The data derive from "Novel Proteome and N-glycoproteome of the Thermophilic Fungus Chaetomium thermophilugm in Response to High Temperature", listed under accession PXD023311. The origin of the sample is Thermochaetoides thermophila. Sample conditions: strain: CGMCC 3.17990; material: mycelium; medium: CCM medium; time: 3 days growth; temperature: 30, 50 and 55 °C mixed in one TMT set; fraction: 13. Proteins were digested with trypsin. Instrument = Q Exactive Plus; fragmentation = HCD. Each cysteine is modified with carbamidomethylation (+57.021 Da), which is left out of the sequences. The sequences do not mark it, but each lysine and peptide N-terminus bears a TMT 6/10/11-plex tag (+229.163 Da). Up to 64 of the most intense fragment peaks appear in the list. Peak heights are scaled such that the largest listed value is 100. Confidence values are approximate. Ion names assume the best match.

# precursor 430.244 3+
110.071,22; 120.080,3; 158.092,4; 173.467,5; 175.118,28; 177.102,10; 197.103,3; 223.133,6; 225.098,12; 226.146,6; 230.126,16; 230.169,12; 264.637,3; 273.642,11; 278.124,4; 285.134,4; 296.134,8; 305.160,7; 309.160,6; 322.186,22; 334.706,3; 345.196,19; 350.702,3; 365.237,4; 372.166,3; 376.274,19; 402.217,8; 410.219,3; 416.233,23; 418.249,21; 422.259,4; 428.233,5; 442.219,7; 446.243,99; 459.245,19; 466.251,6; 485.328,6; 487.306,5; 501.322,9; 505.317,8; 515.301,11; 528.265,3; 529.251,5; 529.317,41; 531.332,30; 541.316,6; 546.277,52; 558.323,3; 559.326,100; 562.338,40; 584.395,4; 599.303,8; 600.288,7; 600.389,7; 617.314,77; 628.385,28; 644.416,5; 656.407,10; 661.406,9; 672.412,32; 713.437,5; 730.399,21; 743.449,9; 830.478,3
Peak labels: [(110.071, "imm(H)"), (120.080, "imm(F)"), (158.092, "y1-NH3"), (175.118, "y1"), (197.103, "int SH-CO"), (225.098, "int SH"), (230.126, "y3 2+"), (230.169, "whole tag"), (264.637, "y4-H2O 2+"), (273.642, "y4 2+"), (278.124, "int ASH-H2O"), (285.134, "int HF"), (296.134, "int ASH"), (305.160, "y2-NH3"), (309.160, "y5 2+"), (322.186, "y2"), (345.196, "b1"), (372.166, "int SHF"), (418.249, "a2"), (428.233, "b2-H2O"), (442.219, "y3-NH3"), (446.243, "b2"), (459.245, "y3"), (528.265, "y4-H2O"), (529.251, "y4-NH3"), (531.332, "a3"), (541.316, "b3-H2O"), (546.277, "y4"), (559.326, "b3"), (599.303, "y5-H2O"), (600.288, "y5-NH3"), (617.314, "y5"), (644.416, "a4"), (672.412, "b4"), (730.399, "y6"), (743.449, "b5"), (830.478, "b6")]
First choice: DTLLASHFR
Confidence: 99%
Molecular formula: C55[13C]4H94N15[15N]O16
Theoretical neutral mass: 1287.7138 Da
Matched intensity: 71%
Bond coverage: 8 of 8
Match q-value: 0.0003
Protein: Hedgehog receptor-like protein (CTHT_0043300, G0SAS3)
Residues: 1027-1035
Observed mass: 1287.710 Da
Residues whose order the peaks leave open: none